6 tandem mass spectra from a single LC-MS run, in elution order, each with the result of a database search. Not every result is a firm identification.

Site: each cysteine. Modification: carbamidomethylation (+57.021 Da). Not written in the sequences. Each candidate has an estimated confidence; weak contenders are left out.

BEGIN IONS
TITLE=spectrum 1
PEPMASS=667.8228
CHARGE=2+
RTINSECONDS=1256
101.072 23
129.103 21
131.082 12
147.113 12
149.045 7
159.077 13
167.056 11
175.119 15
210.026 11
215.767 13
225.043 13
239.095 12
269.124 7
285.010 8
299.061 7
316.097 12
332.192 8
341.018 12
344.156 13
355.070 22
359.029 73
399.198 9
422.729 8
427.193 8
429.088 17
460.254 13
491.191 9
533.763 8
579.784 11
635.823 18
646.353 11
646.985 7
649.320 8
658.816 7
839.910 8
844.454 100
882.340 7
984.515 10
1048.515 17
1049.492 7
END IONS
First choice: ASQGM(+15.99)PTSVQNAK, 99%
Modified residues: oxidation on M5; Theoretical neutral mass: 1333.6296 Da; Matched intensity: 53%; Backbone bonds with an ion: 8 of 12; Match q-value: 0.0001
Peak assignments: 147.113 (y1) | 332.192 (y3) | 460.254 (y4) | 646.353 (y6) | 844.454 (y8) | 422.729 (y8^2) | 1048.515 (y10) | 159.077 (b2) | 344.156 (b4) | 491.191 (b5) | 129.103 (y1-H2O) | 984.515 (y10-CH4SO) | 579.784 (y11-H2O^2) | 269.124 (b3-H2O) | 427.193 (b5-CH4SO) | 131.082 (a2) | 635.823 (parent-CH4SO^2) | 658.816 (parent-H2O^2) | 101.072 (imm Q)

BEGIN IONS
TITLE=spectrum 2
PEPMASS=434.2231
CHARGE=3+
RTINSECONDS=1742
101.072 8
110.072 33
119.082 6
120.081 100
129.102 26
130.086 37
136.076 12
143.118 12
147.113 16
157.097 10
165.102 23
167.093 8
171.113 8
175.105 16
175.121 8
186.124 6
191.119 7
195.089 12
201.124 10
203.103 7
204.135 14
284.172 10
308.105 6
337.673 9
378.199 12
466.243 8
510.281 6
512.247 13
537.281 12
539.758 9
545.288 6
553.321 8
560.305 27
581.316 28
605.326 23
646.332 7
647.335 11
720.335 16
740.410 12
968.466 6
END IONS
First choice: GHYVGIHASGFR, 90%
Modified residues: none; Theoretical neutral mass: 1299.6473 Da; Matched intensity: 34%; Backbone bonds with an ion: 5 of 11; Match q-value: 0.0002
Peak assignments: 175.121 (y1) | 466.243 (y4) | 537.281 (y5) | 337.673 (y6^2) | 195.089 (b2) | 545.288 (y10-NH3^2) | 167.093 (a2) | 110.072 (imm H) | 120.081 (imm F) | 136.076 (imm Y)

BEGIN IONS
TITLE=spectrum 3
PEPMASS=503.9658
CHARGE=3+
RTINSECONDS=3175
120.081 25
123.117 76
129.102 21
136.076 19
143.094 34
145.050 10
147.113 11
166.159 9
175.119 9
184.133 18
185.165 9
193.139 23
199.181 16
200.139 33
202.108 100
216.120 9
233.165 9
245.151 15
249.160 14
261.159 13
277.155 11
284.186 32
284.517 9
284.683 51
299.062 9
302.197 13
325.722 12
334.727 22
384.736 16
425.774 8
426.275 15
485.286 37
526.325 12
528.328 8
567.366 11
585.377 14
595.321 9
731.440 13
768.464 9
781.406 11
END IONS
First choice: NILFVISKPDVHK, 60%
Peak assignments: 147.113 (y1) | 595.321 (y5) | 129.102 (y1-H2O) | 200.139 (a2) | 120.081 (imm F)

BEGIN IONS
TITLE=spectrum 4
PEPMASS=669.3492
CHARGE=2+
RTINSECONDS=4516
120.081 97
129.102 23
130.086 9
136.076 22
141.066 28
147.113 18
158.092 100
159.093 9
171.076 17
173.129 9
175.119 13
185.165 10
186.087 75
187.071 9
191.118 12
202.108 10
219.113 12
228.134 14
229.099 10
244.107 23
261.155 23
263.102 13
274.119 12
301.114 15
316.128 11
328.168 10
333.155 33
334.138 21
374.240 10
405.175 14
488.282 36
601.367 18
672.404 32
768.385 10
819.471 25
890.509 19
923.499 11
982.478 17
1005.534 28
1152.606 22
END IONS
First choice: NAFDAFAINLNK, 99%
Modified residues: none; Theoretical neutral mass: 1336.6776 Da; Matched intensity: 75%; Backbone bonds with an ion: 10 of 11; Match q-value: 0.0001
Peak assignments: 147.113 (y1) | 261.155 (y2) | 374.240 (y3) | 488.282 (y4) | 601.367 (y5) | 672.404 (y6) | 819.471 (y7) | 890.509 (y8) | 1005.534 (y9) | 1152.606 (y10) | 186.087 (b2) | 333.155 (b3) | 129.102 (y1-H2O) | 130.086 (y1-NH3) | 316.128 (b3-NH3) | 158.092 (a2) | 187.071 (int DA) | 191.118 (int AF-CO) | 219.113 (int AF) | 228.134 (int IN) | 263.102 (int FD) | 334.138 (int AFD) | 405.175 (int AFDA) | 120.081 (imm F)

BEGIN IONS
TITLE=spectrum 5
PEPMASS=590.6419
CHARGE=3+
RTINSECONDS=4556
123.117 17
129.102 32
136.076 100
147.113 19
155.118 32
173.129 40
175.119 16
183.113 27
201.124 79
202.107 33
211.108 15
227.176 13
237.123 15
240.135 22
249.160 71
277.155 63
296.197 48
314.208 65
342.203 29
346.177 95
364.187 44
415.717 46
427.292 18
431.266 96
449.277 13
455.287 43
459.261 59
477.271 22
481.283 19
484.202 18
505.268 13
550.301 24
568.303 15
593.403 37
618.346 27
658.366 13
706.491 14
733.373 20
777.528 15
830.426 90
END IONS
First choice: GAPAALQSLMPDGVDVTK, 90%
Modified residues: none; Theoretical neutral mass: 1768.9029 Da; Matched intensity: 16%; Backbone bonds with an ion: 4 of 17; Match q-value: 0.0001
Peak assignments: 147.113 (y1) | 618.346 (y6) | 733.373 (y7) | 830.426 (y8) | 415.717 (y8^2) | 129.102 (y1-H2O)

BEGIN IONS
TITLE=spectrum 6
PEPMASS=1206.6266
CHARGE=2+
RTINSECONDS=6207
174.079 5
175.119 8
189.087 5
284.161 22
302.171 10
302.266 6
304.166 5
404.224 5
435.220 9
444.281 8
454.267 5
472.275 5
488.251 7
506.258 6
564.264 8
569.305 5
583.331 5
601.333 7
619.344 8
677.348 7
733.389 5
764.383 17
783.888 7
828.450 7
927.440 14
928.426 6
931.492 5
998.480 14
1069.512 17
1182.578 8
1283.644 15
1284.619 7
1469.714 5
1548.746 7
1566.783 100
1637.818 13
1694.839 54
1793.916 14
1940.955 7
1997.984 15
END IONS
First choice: STLIGFVGAPWTLAAYSIEGGSSK, 99%
Modified residues: none; Theoretical neutral mass: 2411.2373 Da; Matched intensity: 87%; Backbone bonds with an ion: 18 of 23; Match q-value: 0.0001
Peak assignments: 435.220 (y5) | 564.264 (y6) | 677.348 (y7) | 764.383 (y8) | 927.440 (y9) | 998.480 (y10) | 1069.512 (y11) | 1182.578 (y12) | 1283.644 (y13) | 1469.714 (y14) | 1566.783 (y15) | 783.888 (y15^2) | 1637.818 (y16) | 1694.839 (y17) | 1793.916 (y18) | 1940.955 (y19) | 1997.984 (y20) | 189.087 (b2) | 302.171 (b3) | 472.275 (b5) | 619.344 (b6) | 1548.746 (y15-H2O) | 284.161 (b3-H2O) | 454.267 (b5-H2O) | 601.333 (b6-H2O) | 828.450 (b9-H2O) | 444.281 (a5) | 304.166 (int GFV) | 569.305 (int PWTLA)

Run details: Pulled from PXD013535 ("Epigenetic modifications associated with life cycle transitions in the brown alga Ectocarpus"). Species sampled: Ectocarpus siliculosus. Conditions of this sample: strain: Ec32; material: histones from isolated nuclei; extract: acid-extracted histones, SDS-PAGE gel band, protease digest. Enzyme: trypsin. Acquisition details: instrument Q Exactive HF-X, fragmentation HCD.